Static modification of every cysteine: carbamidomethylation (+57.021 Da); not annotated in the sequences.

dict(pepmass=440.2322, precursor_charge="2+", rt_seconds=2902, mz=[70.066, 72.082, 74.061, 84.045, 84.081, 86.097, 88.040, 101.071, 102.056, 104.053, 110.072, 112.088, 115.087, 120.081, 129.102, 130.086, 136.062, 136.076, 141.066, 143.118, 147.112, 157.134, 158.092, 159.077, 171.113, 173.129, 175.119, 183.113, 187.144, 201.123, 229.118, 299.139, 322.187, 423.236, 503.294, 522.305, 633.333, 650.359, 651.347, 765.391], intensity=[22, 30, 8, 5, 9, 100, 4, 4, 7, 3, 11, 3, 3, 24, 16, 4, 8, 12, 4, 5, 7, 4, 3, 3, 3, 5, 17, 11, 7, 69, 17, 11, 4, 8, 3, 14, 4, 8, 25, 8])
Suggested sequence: DLEVTFR (near certain, 99%)
PTMs: none; Elemental formula: C39H62N10O13; Calculated monoisotopic mass: 878.4498 Da; Matched intensity: 66%; Bonds covered: 5 of 6; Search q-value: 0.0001; Protein match: SnoaL-like domain-containing protein (MXAN_7348, Q1CVW7); Observed mass: 878.450 Da
Assignments:
| m/z | ion |
|---|---|
| 175.119 | y1+ |
| 322.187 | y2+ |
| 423.236 | y3+ |
| 522.305 | y4+ |
| 651.347 | y5+ |
| 229.118 | b2+ |
| 158.092 | y1-NH3+ |
| 633.333 | y5-H2O+ |
| 88.040 | a1+ |
| 201.123 | a2+ |
| 72.082 | immonium V |
| 74.061 | immonium T |
| 84.045 | immonium E-H2O |
| 86.097 | immonium L/I |
| 102.056 | immonium E |
| 112.088 | immonium R-NH3 |
| 120.081 | immonium F |

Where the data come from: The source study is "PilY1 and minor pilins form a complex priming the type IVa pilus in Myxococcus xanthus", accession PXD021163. The specimen is from Myxococcus xanthus DK 1622. Recorded for this sample: strain: DK1622 derivative. The proteins were cleaved with trypsin. What were the spectra measured on? Q Exactive.